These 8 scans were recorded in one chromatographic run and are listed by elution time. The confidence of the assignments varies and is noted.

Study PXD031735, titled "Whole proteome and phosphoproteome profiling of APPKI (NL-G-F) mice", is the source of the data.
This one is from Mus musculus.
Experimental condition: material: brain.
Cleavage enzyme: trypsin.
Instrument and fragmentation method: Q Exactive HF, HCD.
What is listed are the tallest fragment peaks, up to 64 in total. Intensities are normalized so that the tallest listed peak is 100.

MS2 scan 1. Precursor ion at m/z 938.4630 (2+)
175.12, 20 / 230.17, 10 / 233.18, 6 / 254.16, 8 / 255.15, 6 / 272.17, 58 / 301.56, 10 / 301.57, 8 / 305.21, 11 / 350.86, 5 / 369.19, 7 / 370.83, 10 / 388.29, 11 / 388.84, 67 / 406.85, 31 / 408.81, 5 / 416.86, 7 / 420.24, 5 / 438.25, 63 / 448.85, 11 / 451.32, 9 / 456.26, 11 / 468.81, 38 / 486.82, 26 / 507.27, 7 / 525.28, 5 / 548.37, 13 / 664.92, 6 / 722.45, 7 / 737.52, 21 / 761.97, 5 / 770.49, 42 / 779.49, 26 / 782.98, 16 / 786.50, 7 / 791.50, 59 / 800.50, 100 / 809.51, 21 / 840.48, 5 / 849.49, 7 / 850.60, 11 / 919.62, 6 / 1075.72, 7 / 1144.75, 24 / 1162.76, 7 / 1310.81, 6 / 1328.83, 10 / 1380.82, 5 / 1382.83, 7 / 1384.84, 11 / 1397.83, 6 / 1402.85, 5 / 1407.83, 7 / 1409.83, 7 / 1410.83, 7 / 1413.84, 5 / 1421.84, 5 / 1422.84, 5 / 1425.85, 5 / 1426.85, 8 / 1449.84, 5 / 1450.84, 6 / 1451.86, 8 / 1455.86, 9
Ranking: {"(+304.21)-K(+304.21)LS(+79.97)RS(+79.97)PS(+79.97)PR": 0.98}
Molecular formula: C59[13C]14H131N18[15N]4O28P3; Matched intensity: 22%; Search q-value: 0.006
Fragment matches: y1 (175.12), y2-H2O (254.16), y2-NH3 (255.15), y2 (272.17), whole tag (305.21), y4-H3PO4 (438.25), b1 (737.52), b2 (850.60), b3-H3PO4 (919.62), b4-H3PO4 (1075.72)

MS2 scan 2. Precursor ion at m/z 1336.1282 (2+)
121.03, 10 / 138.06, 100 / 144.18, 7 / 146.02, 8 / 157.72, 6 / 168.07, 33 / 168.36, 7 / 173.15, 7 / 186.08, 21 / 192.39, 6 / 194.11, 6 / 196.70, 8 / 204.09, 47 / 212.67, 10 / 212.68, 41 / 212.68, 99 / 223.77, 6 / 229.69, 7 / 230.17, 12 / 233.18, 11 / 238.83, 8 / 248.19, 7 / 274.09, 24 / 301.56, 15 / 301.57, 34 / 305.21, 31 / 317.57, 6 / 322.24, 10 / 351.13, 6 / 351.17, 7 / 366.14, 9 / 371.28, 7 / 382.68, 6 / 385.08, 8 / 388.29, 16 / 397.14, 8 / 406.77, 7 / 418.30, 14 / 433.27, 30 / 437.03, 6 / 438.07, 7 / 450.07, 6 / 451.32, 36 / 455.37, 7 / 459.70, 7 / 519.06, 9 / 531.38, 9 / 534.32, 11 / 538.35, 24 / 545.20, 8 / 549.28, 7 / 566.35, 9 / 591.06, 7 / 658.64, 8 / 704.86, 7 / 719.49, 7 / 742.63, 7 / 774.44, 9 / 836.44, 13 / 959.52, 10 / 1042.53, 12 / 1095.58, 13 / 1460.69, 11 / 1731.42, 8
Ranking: {"(+304.21)-QTTGSGS(+79.97)SQELDHEQYSK(+304.21) selected as M+1": 0.35, "(+304.21)-QTTGSGSS(+79.97)QELDHEQYSK(+304.21) selected as M+1": 0.25, "(+304.21)-QTTGSGS(+79.97)SQ(+0.98)ELDHEQYSK(+304.21)": 0.10, "(+304.21)-QTT(+79.97)GSGSSQELDHEQYSK(+304.21) selected as M+1": 0.05}
Fragment matches (top candidate): whole tag (305.21), b1 (433.27), y1 (451.32), b2 (534.32), y2 (538.35), b6 (836.44), y6 (1095.58)

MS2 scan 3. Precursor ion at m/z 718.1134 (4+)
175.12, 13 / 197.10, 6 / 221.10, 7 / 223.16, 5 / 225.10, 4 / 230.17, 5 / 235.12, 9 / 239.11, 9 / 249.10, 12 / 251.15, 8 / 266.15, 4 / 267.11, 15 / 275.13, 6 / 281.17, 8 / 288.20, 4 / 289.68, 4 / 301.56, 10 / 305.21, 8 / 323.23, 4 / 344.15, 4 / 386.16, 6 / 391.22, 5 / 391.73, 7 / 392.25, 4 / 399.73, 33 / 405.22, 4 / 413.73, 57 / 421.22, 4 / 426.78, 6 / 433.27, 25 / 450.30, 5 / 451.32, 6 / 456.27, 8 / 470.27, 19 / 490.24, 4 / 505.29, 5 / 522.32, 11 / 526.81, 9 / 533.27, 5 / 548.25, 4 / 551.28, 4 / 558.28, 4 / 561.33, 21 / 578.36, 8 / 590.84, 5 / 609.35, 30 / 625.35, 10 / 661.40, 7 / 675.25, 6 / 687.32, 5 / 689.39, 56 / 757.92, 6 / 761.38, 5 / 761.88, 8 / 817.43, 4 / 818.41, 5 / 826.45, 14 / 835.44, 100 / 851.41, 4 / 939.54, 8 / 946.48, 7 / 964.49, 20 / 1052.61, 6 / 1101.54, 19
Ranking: {"(+304.21)-QQQHLLQS(+79.97)PVSHHEPESPHLR selected as M+1": 0.98}
Molecular formula: C115[13C]7H192N37[15N]2O39P; Matched intensity: 78%; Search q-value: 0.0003
Fragment matches: y1 (175.12), int. SH-CO (197.10), int. HL-CO (223.16), int. SH (225.10), int. PH (235.12), int. HE-CO (239.11), int. HE-H2O (249.10), int. HL (251.15), int. HE (267.11), int. HH (275.13), y2 (288.20), whole tag (305.21), b4-NH3²⁺ (405.22), b4²⁺ (413.73), int. PVSH (421.22), b1 (433.27), b5²⁺ (470.27), y4-NH3 (505.29), y4 (522.32), b6²⁺ (526.81), int. PESPH (548.25), y9²⁺ (551.28), int. PVSHH (558.28), b2 (561.33), b7²⁺ (590.84), y5 (609.35), b8-H3PO4²⁺ (625.35), a3 (661.40), int. PVSHHE (687.32), b3 (689.39), y13²⁺ (761.38), y13²⁺ iso1 (761.88), y7-H2O (817.43), y7-NH3 (818.41), b4 (826.45), y7 (835.44), b5 (939.54), y8-H2O (946.48), y8 (964.49), b6 (1052.61), y9 (1101.54)

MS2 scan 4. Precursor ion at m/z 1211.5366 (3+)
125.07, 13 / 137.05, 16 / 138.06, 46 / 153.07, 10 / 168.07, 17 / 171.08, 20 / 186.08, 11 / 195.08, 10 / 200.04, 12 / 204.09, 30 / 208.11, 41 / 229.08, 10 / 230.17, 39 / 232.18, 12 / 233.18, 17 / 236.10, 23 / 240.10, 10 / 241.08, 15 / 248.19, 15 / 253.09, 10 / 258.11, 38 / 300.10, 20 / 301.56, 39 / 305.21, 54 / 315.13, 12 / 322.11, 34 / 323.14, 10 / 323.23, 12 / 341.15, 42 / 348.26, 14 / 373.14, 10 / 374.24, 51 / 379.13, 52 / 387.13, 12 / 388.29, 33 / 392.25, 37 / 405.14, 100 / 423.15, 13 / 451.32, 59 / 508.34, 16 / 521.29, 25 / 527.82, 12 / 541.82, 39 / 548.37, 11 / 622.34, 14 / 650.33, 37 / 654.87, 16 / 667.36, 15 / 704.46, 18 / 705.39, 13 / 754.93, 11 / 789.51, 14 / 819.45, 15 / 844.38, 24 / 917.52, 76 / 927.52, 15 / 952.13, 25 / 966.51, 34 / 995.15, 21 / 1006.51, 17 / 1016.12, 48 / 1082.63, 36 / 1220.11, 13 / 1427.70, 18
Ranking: {"(+304.21)-SEEK(+304.21)PETVEEEDRAAEATEDQETS(+79.97)M(+15.99)S selected as M+1": 0.70, "(+304.21)-SEEK(+304.21)PETVEEEDRAAEATEDQET(+79.97)SM(+15.99)S selected as M+1": 0.15}
The fragments leave the site open.
Fragment matches (top candidate): y2 (253.09), whole tag (305.21), y3-H3PO4 (322.11), b1 (392.25), y4-H3PO4 (423.15), b2 (521.29), b4²⁺ (541.82), a3 (622.34), b3 (650.33), b6²⁺ (654.87), b7²⁺ (705.39), b8²⁺ (754.93), b9²⁺ (819.45), b4 (1082.63), b20²⁺ (1427.70)

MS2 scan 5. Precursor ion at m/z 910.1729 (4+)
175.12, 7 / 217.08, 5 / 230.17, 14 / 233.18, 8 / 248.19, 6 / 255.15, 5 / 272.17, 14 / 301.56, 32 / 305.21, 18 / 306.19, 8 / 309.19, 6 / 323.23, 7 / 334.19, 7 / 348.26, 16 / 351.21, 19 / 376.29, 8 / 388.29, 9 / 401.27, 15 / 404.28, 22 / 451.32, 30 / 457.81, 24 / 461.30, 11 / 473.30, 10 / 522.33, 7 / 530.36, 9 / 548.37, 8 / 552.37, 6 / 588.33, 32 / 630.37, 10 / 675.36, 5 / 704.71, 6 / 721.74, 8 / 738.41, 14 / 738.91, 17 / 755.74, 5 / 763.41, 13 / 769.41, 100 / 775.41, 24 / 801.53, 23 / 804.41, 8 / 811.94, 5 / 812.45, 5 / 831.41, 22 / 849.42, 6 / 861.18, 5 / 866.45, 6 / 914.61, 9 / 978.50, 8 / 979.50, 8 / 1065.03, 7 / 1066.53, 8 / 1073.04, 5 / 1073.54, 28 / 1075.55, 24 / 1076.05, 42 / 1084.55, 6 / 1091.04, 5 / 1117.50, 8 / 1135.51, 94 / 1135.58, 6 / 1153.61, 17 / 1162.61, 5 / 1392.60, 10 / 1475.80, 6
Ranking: {"(+304.21)-VS(+79.97)DSESEDPPRPQAS(+79.97)DSESEELPK(+304.21)PR selected as M+1": 0.85, "(+304.21)-VSDS(+79.97)ESEDPPRPQAS(+79.97)DSESEELPK(+304.21)PR selected as M+1": 0.10}
The fragments leave the site open.
Molecular formula: C133[13C]14H238N36[15N]4O62P2; Matched intensity: 42%
Fragment matches (top candidate): y1 (175.12), y2-NH3 (255.15), y2 (272.17), whole tag (305.21), int. PPR (351.21), a1 (376.29), y4²⁺ (401.27), b1 (404.28), y5²⁺ (457.81), b2-H3PO4 (473.30), y6²⁺ (522.33), b3-H3PO4 (588.33), y8²⁺ (630.37), b4-H3PO4 (675.36), y10²⁺ (738.41), y10²⁺ iso1 (738.91), y4 (801.53), b5-H3PO4 (804.41), y5 (914.61), y15-H3PO4²⁺ (978.50), b8-H3PO4 (1135.51), y18-H3PO4²⁺ (1153.61), y10 (1475.80)

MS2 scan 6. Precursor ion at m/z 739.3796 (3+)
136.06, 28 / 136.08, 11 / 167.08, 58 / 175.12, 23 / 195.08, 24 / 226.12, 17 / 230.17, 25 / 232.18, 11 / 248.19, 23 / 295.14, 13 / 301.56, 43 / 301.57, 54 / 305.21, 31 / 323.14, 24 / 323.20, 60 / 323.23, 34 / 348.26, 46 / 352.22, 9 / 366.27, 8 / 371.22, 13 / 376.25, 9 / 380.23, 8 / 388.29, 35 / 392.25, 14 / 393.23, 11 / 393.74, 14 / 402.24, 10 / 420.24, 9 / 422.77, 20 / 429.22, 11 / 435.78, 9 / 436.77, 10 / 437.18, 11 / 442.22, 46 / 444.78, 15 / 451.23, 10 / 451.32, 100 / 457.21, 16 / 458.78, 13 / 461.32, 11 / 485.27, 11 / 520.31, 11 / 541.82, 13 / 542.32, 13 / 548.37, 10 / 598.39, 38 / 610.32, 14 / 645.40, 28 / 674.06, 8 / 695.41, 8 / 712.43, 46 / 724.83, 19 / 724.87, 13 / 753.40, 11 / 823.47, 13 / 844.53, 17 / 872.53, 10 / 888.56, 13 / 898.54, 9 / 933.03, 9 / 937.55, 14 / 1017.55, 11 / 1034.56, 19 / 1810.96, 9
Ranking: {"(+304.21)-RTT(+79.97)GTLPS(+79.97)PQNFK(+304.21) selected as M+1": 0.65, "(+304.21)-RT(+79.97)TGTLPS(+79.97)PQNFK(+304.21) selected as M+1": 0.20, "(+304.21)-RTTGT(+79.97)LPS(+79.97)PQNFK(+304.21) selected as M+1": 0.10}
The fragments leave the site open.
Fragment matches (top candidate): whole tag (305.21), b3-H3PO4²⁺ (323.20), b5-H3PO4²⁺ (402.24), b5-H2O²⁺ (442.22), b5²⁺ (451.23), y1 (451.32), b6-H3PO4²⁺ (458.78), b1 (461.32), y2 (598.39), b3-H3PO4 (645.40), y3-NH3 (695.41), y3 (712.43), y4-NH3 (823.47), y5 (937.55)

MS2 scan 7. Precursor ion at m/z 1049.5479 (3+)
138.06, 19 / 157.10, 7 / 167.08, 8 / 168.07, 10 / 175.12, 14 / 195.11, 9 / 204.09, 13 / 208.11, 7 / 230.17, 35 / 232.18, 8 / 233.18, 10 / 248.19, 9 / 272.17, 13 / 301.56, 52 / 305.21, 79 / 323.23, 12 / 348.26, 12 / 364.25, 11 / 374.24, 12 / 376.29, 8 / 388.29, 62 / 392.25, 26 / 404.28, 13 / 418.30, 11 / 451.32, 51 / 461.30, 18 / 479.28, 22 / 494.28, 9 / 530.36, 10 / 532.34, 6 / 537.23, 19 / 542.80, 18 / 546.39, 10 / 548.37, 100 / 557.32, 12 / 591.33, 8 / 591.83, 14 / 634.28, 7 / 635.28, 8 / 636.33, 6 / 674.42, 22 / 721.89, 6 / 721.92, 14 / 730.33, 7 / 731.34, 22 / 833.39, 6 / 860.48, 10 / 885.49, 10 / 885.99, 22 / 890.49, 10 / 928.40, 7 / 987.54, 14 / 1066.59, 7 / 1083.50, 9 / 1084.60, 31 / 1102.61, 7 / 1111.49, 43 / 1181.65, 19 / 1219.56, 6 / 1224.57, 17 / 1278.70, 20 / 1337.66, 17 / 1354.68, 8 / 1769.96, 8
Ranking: {"[+304.2071]-SSPC[+58.0055]STGEILK[+304.2071]PPPPSEGS[+79.9663]PK[+304.2071] selected as M+1": 0.90}
Fragment matches: int. PP (195.11), whole tag (305.21), a1 (364.25), b1 (392.25), y1 (451.32), b2 (479.28), y7-H3PO4²⁺ (494.28), y2-H2O (530.36), y8-H3PO4²⁺ (542.80), int. LK[+304.2071] (546.39), y2 (548.37), y9-H3PO4²⁺ (591.33), y9-H3PO4²⁺ iso1 (591.83), y4-H3PO4 (674.42), b11²⁺ (885.49), b11²⁺ iso1 (885.99), y6-H3PO4 (890.49), y7-H3PO4 (987.54), a8 (1083.50), y8-H3PO4 (1084.60), b8 (1111.49), y9-H3PO4 (1181.65), b9 (1224.57), y10-H3PO4 (1278.70), b10 (1337.66), b11 (1769.96)

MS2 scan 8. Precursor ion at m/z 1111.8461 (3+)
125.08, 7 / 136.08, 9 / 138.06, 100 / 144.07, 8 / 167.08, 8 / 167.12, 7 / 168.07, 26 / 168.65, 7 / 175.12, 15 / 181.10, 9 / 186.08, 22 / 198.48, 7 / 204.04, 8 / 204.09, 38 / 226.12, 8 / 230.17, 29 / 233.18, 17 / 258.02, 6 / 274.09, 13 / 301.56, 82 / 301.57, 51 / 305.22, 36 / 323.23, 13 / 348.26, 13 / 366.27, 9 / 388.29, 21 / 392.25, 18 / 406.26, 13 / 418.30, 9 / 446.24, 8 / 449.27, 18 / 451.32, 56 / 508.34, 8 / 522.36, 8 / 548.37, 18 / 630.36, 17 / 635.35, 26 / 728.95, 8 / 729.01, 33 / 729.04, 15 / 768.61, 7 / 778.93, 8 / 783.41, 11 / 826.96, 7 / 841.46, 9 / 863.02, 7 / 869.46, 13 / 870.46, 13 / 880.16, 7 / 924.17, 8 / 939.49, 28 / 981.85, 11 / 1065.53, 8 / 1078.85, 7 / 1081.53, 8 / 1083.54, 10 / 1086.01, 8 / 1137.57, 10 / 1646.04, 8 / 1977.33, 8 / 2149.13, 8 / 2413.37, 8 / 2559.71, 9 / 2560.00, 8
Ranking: {"(+304.21)-GSWPHPT(+79.97)GLDGGSGETQEAGSPPDLASSPR selected as M+2": 0.35, "(+304.21)-GSWPHPTGLDGGSGETQEAGS(+79.97)PPDLASSPR selected as M+2": 0.25, "(+304.21)-GSWPHPTGLDGGS(+79.97)GETQEAGSPPDLASSPR selected as M+2": 0.15, "(+304.21)-GSWPHPTGLDGGSGET(+79.97)QEAGSPPDLASSPR selected as M+2": 0.10}
The fragments leave the site open.
Fragment matches (top candidate): y1 (175.12), whole tag (305.22), y4 (446.24), b2 (449.27), y6 (630.36), b3 (635.35), a5 (841.46), b5 (869.46), b5 iso1 (870.46), y9 (939.49), y11-H2O (1065.53), y11 (1083.54)